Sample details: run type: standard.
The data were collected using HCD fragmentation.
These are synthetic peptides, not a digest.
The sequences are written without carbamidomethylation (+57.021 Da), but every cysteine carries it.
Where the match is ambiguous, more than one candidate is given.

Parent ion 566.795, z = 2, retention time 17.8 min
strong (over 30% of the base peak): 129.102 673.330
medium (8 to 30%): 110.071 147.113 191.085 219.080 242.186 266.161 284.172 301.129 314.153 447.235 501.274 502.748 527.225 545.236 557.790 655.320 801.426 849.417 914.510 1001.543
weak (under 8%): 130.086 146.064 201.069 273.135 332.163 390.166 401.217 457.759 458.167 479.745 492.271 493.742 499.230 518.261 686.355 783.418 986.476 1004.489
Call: MSLKPEYHK, confident
PTMs: none | Bonds covered: 7 of 8 | Neutral mass: 1131.575 Da
Fragment matches:
y(1) 147.11
y(2) 284.17
y(3) 447.24
y(5) 673.33
y(6) 801.43
y(6)++ 401.22
y(7) 914.51
y(7)++ 457.76
y(8) 1001.54
y(8)++ 501.27
b(2) 219.08
b(3) 332.16
b(6) 686.36
b(7) 849.42
b(8) 986.48
b(8)++ 493.74
y(1)-H2O 129.10
y(1)-NH3 130.09
y(2)-H2O 266.16
y(5)-H2O 655.32
y(6)-H2O 783.42
y(8)-H2O++ 492.27
b(2)-H2O 201.07
b(3)-H2O 314.15
a(2) 191.09
parent-H2O++ 557.79
internal LK 242.19
internal YH-CO 273.14
internal YH 301.13
internal PEY 390.17
internal KPEY 518.26
internal PEYH 527.23
Imm-H 110.07